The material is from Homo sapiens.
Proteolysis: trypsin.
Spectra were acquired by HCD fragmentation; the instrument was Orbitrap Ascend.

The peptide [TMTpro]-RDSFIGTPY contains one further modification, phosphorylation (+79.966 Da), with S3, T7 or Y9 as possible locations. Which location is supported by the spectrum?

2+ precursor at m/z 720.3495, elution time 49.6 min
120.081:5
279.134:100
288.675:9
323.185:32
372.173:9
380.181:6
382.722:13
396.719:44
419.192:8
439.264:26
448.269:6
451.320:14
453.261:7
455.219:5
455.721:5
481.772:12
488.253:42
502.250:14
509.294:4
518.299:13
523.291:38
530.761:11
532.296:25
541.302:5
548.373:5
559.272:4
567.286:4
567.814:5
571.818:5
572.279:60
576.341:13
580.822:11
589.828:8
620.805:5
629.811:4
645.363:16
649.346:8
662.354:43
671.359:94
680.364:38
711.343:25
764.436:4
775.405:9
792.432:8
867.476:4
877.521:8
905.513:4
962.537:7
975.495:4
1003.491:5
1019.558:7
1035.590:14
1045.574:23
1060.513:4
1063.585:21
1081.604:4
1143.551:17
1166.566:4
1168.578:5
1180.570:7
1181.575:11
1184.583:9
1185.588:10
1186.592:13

The answer is S3, corresponding to [TMTpro]-RDS[Phospho]FIGTPY. Modification at S3 explains y3 at 380.181, b5++ at 502.250 and b6++ at 530.761; modification at T7 does not. A modification at S3 accounts for y2 at 279.134, b5++ at 502.250 and b6++ at 530.761, whereas one at Y9 does not.

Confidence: 0.99
Annotation: y2 = 279.134; y3 = 380.181; b2 = 576.341; b5 = 1003.491; b5++ = 502.250; b6 = 1060.513; b6++ = 530.761; b8++ = 629.811; y4-H2O = 419.192; b3-H3PO4 = 645.363; b4-H3PO4 = 792.432; b4-H3PO4++ = 396.719; b5-H3PO4 = 905.513; b5-H3PO4++ = 453.261; b6-H3PO4 = 962.537; b6-H3PO4++ = 481.772; b7-H3PO4 = 1063.585; b7-H2O = 1143.551; b7-H3PO4++ = 532.296; b7-H2O++ = 572.279; b8-H3PO4++ = 580.822; b8-H2O++ = 620.805; a5 = 975.495; precursor-H3PO4++ = 671.359; precursor-H2O++ = 711.343; imm. F = 120.081